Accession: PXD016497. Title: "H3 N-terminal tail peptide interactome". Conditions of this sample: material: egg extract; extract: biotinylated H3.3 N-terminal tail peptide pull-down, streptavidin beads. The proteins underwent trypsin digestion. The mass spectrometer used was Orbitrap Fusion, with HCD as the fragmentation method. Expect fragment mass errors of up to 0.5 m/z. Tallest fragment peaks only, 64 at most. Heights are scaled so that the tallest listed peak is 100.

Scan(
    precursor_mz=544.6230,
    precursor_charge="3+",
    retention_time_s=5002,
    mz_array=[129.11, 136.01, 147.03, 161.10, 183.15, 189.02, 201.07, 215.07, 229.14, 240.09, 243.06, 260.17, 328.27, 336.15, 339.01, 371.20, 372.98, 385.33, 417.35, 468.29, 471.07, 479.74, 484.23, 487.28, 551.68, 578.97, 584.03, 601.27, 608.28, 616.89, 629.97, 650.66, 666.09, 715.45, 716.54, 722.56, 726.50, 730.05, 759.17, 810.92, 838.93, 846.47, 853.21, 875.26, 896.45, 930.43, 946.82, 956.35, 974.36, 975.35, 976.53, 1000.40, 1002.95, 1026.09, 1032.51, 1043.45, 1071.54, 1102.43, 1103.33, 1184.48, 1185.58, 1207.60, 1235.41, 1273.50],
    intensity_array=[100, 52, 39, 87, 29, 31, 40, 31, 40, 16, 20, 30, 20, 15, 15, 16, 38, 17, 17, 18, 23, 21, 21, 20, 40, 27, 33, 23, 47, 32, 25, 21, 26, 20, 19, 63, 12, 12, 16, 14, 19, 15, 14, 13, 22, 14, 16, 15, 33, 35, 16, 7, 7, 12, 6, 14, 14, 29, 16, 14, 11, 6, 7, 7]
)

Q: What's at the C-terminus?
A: K, lysine.

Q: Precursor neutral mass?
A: Evaluating 3 × (m/z − 1.00728) gives 1630.847 Da.

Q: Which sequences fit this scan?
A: GMLDIKEDEDLLLK
Confidence in the match: 99%
Other possibilities: n/a

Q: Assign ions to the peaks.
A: y1-H2O (129.11) | y1 (147.03) | a2 (161.10) | b2 (189.02) | y2-NH3 (243.06) | y2 (260.17) | y3 (372.98) | b7-H2O^2 (385.33) | y4-H2O (468.29) | y9^2 (551.68) | y5 (601.27) | y10^2 (608.28) | y11^2 (666.09) | y12^2 (722.56) | y8 (974.36) | y9 (1102.43) | y9 isotope (1103.33)